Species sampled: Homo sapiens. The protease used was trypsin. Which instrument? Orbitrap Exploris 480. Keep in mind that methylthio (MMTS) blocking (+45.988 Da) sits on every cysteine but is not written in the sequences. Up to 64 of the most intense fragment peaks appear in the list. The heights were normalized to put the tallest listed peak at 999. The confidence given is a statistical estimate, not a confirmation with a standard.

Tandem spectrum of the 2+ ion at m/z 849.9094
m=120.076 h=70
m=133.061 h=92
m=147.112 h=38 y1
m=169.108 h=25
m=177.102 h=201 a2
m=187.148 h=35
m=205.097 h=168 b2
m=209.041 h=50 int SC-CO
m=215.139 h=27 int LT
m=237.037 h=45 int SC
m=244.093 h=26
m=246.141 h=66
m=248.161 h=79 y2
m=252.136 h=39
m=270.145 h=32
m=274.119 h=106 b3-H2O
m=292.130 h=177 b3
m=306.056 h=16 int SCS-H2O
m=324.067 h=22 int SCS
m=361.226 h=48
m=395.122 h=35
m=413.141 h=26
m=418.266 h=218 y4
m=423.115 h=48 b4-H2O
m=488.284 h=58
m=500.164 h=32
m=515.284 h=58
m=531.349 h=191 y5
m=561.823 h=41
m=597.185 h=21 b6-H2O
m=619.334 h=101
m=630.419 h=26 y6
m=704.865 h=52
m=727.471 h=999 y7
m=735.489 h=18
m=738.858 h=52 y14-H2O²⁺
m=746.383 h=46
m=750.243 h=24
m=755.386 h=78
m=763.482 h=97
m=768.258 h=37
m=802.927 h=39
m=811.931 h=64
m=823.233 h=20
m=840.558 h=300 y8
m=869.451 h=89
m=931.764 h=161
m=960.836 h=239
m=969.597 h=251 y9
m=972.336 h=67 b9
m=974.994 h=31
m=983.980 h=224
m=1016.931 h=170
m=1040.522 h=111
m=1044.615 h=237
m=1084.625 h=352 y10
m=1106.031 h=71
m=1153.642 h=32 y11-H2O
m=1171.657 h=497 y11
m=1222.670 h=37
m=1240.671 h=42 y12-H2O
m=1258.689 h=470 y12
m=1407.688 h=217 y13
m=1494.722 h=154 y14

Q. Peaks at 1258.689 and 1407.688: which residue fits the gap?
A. The gap equals 148.999 and corresponds to cysteine (C) with methylthio (MMTS) blocking, which has a residue mass of 148.997.

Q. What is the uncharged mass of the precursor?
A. The value is 1697.804 Da, the product of (m/z − 1.00728) and 2.

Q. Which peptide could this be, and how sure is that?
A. GFSCSSDELPVLGLTK (99%)

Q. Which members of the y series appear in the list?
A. y1, y2, y4, y5, y6, y7, y8, y9, y10, y11, y12, y13 and y14.